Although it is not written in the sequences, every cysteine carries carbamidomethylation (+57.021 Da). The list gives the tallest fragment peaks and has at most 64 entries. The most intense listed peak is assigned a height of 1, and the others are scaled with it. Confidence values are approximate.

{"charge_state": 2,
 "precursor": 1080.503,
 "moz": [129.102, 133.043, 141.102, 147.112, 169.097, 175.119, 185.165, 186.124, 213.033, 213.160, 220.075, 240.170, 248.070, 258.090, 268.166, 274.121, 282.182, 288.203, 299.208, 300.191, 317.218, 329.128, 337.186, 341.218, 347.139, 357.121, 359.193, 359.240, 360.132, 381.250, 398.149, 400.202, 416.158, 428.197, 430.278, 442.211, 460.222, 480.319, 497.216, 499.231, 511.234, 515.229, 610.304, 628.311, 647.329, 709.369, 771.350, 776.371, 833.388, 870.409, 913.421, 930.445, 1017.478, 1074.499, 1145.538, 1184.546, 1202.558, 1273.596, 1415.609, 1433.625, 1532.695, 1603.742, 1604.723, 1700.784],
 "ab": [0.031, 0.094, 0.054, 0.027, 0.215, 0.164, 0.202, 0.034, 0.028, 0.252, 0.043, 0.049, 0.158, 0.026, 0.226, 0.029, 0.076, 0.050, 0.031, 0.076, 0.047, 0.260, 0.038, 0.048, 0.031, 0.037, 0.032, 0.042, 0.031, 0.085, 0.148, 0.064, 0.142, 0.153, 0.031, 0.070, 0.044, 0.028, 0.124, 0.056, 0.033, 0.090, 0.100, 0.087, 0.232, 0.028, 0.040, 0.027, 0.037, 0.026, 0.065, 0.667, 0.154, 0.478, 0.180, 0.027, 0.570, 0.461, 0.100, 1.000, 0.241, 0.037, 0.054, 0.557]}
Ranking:
1) LVSCPAVCAGAGSPGEGCAALR	secure, 99%
PTMs: only the fixed ones; Molecular formula: C87H146N28O30S3; Share of listed intensity explained: 87%; Order not shown by the fragments: L1-V2, G17-C18
Fragment matches:
133.043,Imm-C(cam)
141.102,int PA-CO
169.097,int PA
175.119,y(1)
185.165,a(2)
213.160,b(2)
220.075,int SC-CO
248.070,int SC
258.090,int CP
268.166,int PAV
282.182,b(3)-H2O
288.203,y(2)
300.191,b(3)
329.128,int CPA
347.139,int VSC
359.240,y(3)
360.132,int CAGA
416.158,int SCPA
428.197,int CPAV
430.278,y(4)
442.211,b(4)-H2O
460.222,b(4)
499.231,int PAVCA
610.304,b(6)-H2O
628.311,b(6)
647.329,y(6)
709.369,b(7)-H2O
776.371,y(7)
833.388,y(8)
913.421,y(9)-NH3
930.445,y(9)
1017.478,y(10)
1074.499,y(11)
1145.538,y(12)
1184.546,y(13)-H2O
1202.558,y(13)
1273.596,y(14)
1415.609,y(15)-H2O
1433.625,y(15)
1532.695,y(16)
1603.742,y(17)
1700.784,y(18)

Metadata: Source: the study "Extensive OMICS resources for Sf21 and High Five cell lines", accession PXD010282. Species listed for the study: Spodoptera frugiperda and Trichoplusia ni. Recorded for this sample: strain: Sf21; material: cells; extract: tryptic peptides, high pH reversed-phase prefractionated; method: MaxQuant Andromeda peak list, HCD FTMS. The digestion used trypsin. Processing: isotope clusters collapsed and converted to charge 1; other peaks left as measured.